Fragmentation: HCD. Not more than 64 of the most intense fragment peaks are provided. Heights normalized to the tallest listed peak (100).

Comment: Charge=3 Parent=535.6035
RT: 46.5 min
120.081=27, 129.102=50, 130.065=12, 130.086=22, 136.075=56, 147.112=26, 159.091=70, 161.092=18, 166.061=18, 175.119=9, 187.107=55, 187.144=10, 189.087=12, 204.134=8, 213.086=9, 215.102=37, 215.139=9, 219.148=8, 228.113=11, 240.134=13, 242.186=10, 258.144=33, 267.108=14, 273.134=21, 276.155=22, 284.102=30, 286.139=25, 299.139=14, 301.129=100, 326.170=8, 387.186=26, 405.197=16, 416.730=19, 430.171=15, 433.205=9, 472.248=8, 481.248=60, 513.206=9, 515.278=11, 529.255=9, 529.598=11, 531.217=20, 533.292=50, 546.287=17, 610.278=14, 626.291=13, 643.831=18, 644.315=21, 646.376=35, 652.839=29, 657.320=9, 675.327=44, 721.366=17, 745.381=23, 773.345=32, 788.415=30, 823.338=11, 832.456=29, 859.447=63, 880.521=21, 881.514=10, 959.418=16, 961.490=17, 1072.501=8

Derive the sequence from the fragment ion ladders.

Precursor at m/z 535.6035 and 3+, hence neutral mass 1603.789 Da.

The y ions, taken from the C-terminus, build up from water plus a proton (19.018):
y1 147.112: +128.094 = K
y2 276.155: +129.043 = E
y3 405.197: +129.042 = E
y4 533.292: +128.095 = K
y5 646.376: +113.084 = L/I
y6 832.456: +186.080 = W
y7 961.490: +129.034 = E
Between the last y ion and the whole peptide (MH+): 643.31 = a gap that this step does not resolve

In the b series, reading runs from the N-terminus and begins at a proton (1.007):
b2 301.129: +300.122 = a gap consistent with H + Y, or N + W
b3 430.171: +129.042 = E
b4 531.217: +101.046 = T
b6 773.345: +242.128 = a gap consistent with E + L/I, or K + N
b7 959.418: +186.073 = W
b8 1072.501: +113.083 = L/I

b 531.217 plus y 961.490 differs from the neutral mass plus two protons by 113.10 = L/I

These singly charged ions give only part of the sequence: [300.122 Da]ETLEWLKEEK. L is written for L/I.

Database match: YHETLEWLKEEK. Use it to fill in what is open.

300.122: YH, 300.122 by calculation
Whole peptide: calculated 1603.788 Da, measured 1603.789.

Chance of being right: 99%
Peak labels:
- 129.102: y1-H2O
- 130.086: y1-NH3
- 136.075: imm Y
- 147.112: y1
- 159.091: imm W
- 187.144: int TL-CO
- 215.139: int TL
- 242.186: int LK
- 258.144: y2-H2O
- 267.108: int HE
- 273.134: a2
- 276.155: y2
- 301.129: b2
- 387.186: y3-H2O
- 405.197: y3
- 416.730: y6++
- 430.171: b3
- 472.248: y7-H2O++
- 481.248: y7++
- 513.206: b4-H2O
- 515.278: y4-H2O
- 529.598: precursor-H2O+++
- 531.217: b4
- 533.292: y4
- 626.291: b5-H2O
- 643.831: y10-H2O++
- 646.376: y5
- 652.839: y10++
- 721.366: y11++
- 773.345: b6
- 832.456: y6
- 959.418: b7
- 961.490: y7
- 1072.501: b8